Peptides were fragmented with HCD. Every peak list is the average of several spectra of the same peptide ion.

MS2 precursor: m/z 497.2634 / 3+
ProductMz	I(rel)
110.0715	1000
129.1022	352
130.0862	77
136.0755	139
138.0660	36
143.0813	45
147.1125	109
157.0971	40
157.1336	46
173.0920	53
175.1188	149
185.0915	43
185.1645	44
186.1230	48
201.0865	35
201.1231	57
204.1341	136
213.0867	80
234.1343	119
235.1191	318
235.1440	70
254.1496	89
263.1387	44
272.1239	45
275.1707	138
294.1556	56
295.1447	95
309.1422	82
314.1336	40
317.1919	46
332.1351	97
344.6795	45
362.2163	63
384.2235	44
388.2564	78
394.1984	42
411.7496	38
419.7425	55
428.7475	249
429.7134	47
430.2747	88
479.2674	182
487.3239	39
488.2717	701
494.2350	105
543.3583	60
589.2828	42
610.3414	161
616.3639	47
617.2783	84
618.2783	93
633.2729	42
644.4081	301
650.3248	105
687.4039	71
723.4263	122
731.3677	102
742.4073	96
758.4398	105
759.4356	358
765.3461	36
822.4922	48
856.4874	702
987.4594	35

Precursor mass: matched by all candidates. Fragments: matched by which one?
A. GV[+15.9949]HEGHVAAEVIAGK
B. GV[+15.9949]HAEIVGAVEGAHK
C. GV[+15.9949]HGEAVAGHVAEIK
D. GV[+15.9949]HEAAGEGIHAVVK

Selected: A, GV[+15.9949]HEGHVAAEVIAGK.

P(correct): 99%
Ions assigned:
m/z 147.11: y1
m/z 204.13: y2
m/z 275.17: y3
m/z 388.26: y4
m/z 487.32: y5
m/z 616.36: y6
m/z 687.40: y7
m/z 758.44: y8
m/z 173.09: b2
m/z 633.27: b6
m/z 129.10: y1-H2O
m/z 130.09: y1-NH3
m/z 186.12: y2-H2O
m/z 272.12: int(AAE)
m/z 294.16: int(GHV)
m/z 110.07: immonium H